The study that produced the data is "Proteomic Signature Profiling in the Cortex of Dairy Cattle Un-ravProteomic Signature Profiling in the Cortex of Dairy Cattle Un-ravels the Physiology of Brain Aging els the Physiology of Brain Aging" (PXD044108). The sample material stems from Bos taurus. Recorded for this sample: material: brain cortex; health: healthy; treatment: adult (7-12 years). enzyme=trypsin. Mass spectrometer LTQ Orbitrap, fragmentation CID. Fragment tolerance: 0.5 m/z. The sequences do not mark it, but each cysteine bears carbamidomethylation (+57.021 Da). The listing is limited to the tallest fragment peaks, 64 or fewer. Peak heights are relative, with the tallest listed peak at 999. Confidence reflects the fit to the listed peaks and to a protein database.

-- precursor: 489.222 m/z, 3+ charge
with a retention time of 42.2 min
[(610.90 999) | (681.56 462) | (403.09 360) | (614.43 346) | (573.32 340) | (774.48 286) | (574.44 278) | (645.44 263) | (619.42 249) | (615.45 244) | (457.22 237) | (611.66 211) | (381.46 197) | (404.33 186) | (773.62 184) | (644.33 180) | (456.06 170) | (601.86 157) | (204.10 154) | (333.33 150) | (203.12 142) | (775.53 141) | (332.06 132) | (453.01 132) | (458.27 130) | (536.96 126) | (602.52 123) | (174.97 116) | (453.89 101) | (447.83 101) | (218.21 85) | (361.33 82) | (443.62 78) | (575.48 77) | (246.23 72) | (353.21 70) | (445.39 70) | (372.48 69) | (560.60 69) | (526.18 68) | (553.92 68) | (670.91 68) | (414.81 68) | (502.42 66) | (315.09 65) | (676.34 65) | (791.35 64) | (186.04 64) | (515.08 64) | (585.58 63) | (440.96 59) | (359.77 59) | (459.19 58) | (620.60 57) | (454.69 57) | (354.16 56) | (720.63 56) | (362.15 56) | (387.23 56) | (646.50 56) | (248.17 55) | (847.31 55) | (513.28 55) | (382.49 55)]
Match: NMNKDDEEEITK
Estimated probability: 99%
Calculated mass: 1464.6402 Da; Bonds covered: 6 of 11; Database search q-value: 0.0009; From protein: Tenascin (TNC, F1MRZ6); Position in protein: 748-759; Order not shown by the fragments: N3-D6, T11-K12
Annotation: 218.21 a2, 246.23 b2, 248.17 y2, 332.06 a3, 359.77 b6++, 361.33 y3, 610.90 y10++, 619.42 y5, 620.60 y5 M+1, 676.34 y11++, 847.31 b7